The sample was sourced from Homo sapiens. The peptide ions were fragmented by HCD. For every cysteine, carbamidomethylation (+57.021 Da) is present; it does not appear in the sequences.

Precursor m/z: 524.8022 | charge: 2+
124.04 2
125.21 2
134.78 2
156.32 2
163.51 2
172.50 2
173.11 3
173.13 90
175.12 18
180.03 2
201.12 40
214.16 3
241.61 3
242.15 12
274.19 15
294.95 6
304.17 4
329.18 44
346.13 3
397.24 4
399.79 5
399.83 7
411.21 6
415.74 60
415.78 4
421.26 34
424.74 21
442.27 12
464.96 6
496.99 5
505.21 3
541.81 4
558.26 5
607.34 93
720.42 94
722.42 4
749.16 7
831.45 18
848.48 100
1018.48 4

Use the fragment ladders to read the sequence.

A precursor at m/z 524.8022 with charge 2+ means a neutral mass of 1047.590 Da.

From the C-terminus, the y series, with water plus one proton (19.018) as its origin:
y1 175.12: +156.10 = R
y2 274.19: +99.07 = V
y3 421.26: +147.07 = F
y4 607.34: +186.08 = W
y5 720.42: +113.08 = L/I
y6 848.48: +128.06 = Q
From the last y ion to the intact peptide (MH+): 200.12 = a mass that would fit L/I + S, or T + V

With a proton (1.007) as the starting point, the b ladder from the N-terminus reads:
b2 201.12: +200.11 = a mass that would fit L/I + S, or T + V
b3 329.18: +128.06 = Q
b4 442.27: +113.09 = L/I

Result: [200.11 Da]QLWFVR, incomplete where a mass is shown. Read L as L or I.

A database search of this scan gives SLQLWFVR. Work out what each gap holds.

- SL: calculated 200.116, observed 200.11
Calculated mass 1047.587 Da; observed 1047.590 Da.

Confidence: 0.99
Assignments: 848.48 y6; 720.42 y5; 607.34 y4; 173.13 a2; 329.18 b3; 201.12 b2; 421.26 y3; 424.74 y6++; 175.12 y1; 831.45 y6-NH3; 274.19 y2; 242.15 int LQ; 442.27 b4; 304.17 y4++; 214.16 int LQ-CO